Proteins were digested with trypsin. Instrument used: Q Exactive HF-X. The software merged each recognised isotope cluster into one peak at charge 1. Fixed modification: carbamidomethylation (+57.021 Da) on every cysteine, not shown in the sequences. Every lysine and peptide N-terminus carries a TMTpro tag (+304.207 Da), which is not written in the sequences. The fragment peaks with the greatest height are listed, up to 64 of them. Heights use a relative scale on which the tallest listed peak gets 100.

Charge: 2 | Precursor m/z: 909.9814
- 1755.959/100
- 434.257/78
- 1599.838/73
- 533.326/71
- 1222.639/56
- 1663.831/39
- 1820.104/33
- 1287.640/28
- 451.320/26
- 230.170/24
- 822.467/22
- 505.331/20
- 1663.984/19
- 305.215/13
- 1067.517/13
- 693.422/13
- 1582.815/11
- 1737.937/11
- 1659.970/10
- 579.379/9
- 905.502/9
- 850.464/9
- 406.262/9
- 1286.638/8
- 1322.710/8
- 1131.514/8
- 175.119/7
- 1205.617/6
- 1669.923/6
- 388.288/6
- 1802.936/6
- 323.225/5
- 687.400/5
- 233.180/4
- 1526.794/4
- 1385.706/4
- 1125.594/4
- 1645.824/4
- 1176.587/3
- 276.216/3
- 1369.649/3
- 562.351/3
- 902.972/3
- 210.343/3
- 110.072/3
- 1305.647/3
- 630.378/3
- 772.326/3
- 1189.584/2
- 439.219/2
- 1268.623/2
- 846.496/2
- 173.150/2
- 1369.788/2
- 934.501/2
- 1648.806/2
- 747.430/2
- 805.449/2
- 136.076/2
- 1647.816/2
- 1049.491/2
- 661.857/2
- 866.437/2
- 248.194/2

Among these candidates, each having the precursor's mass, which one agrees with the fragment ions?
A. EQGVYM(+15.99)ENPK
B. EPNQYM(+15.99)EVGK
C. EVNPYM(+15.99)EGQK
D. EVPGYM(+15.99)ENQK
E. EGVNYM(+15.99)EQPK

Final answer: D, EVPGYM(+15.99)ENQK. Per candidate, the matched b and y ions number 3 for A, 3 for B, 6 for C, 12 for D and 3 for E.

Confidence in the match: confident, 99%
Interpreted peaks: 136.076 = imm(Y), 305.215 = whole tag, 406.262 = a1, 434.257 = b1, 451.320 = y1, 505.331 = a2, 533.326 = b2, 562.351 = y2-NH3, 579.379 = y2, 630.378 = b3, 687.400 = b4, 693.422 = y3, 822.467 = y4, 850.464 = b5, 905.502 = y5-CH4SO, 1176.587 = b8-CH4SO, 1189.584 = y7, 1222.639 = y8-CH4SO, 1268.623 = y8-H2O, 1286.638 = y8, 1385.706 = y9